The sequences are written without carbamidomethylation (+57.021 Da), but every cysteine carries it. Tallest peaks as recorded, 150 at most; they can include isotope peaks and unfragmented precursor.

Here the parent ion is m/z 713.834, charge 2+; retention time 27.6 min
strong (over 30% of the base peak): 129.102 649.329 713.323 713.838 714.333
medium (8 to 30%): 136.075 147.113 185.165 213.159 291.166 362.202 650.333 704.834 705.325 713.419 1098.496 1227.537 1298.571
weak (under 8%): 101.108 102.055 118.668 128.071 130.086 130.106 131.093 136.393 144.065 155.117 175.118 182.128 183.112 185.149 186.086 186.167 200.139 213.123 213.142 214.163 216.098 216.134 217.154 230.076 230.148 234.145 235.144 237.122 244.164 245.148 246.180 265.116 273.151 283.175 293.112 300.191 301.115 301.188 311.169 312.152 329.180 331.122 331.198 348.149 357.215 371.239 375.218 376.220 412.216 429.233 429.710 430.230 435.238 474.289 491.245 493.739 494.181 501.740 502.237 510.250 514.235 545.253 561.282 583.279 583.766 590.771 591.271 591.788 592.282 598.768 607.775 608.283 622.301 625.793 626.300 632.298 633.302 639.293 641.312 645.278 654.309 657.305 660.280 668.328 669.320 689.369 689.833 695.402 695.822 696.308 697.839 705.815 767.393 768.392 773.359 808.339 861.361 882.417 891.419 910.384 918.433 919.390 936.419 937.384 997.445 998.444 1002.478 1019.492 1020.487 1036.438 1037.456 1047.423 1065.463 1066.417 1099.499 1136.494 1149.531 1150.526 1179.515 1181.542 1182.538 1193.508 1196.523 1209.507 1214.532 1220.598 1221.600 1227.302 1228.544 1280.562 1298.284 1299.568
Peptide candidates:
  KAETDDIYEAGSK, probability 0.90
Elemental formula: C60H95N15O25
Peak annotations:
ion	m/z
a1	101.108
immonium E	102.055
y1-18	129.102
y1-17	130.086
y1-18 isotope	130.106
immonium Y	136.075
y1	147.113
b2-18	182.128
b2-17	183.112
b2	200.139
int(AGS)	216.098
y2-18	216.134
y2	234.145
int(YE-28)	265.116
y3-18	273.151
y3	291.166
int(YE)	293.112
a3	301.188
b3-18	311.169
b3-17	312.152
b3	329.180
y4	362.202
b4-18	412.216
b4	430.230
y5	491.245
b5	545.253
y6	654.309
b6	660.280
precursor-18^2	704.834
precursor-17^2	705.325
precursor^2	713.838
precursor^2 isotope	714.333
y7	767.393
y7 isotope	768.392
b7	773.359
y8	882.417
b8-17	919.390
b8	936.419
y9	997.445
y9 isotope	998.444
b9	1065.463
y10	1098.496
y10 isotope	1099.499
b10	1136.494
y11	1227.537
y11 isotope	1228.544
b12	1280.562
y12	1298.571
y12 isotope	1299.568

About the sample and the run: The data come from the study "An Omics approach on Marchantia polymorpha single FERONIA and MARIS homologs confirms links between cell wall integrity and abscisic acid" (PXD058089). The sample originates from Marchantia polymorpha. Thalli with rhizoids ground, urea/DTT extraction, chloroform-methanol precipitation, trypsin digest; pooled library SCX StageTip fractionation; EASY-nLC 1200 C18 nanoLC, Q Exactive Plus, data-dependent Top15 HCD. Conditions of this sample: run type: fraction series; material: thallus with rhizoids; pooled conditions: Tak-1, Tak-2, Mpfer-1, Mpmri-1; extract: strong cation exchange fractionation; fraction: SCX fraction 5. The protease used was trypsin. Instrument used: Q Exactive Plus. Fragmentation used: HCD.